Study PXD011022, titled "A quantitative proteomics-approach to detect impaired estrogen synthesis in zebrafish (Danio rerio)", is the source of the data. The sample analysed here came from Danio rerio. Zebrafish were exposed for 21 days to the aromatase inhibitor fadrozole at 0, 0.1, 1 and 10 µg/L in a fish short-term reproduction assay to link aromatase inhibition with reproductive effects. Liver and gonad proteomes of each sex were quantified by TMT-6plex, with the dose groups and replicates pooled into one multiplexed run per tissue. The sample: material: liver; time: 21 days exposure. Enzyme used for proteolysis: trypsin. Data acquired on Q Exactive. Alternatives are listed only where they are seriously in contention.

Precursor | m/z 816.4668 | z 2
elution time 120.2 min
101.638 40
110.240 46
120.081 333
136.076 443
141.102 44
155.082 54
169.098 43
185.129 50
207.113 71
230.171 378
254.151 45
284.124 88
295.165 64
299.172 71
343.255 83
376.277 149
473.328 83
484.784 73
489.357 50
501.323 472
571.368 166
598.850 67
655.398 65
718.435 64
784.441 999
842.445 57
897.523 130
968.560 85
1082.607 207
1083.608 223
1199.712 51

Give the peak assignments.
imm. Y = 136.08, int PG = 155.08, int IA = 185.13, intact tag = 230.17, int PGE = 284.12, y2 = 295.17, int IAN = 299.17, b1 = 343.26, a3 = 473.33, b3 = 501.32, b5 = 655.40, b6 = 784.44, b7 = 897.52, b8 = 968.56, b9 = 1082.61, b9 M+1 = 1083.61

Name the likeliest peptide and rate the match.
[+229.1629]-LGTPGEIANLAAYL (0.90)

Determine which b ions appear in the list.
b1, b3, b5, b6, b7, b8 and b9.

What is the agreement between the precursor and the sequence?
By calculation the m/z is 816.4639, which means an error of +3.5 ppm.

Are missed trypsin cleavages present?
None were missed.

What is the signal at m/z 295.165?
At m/z 295.165: y2, corresponding to the last 2 residues (YL), charge 1+.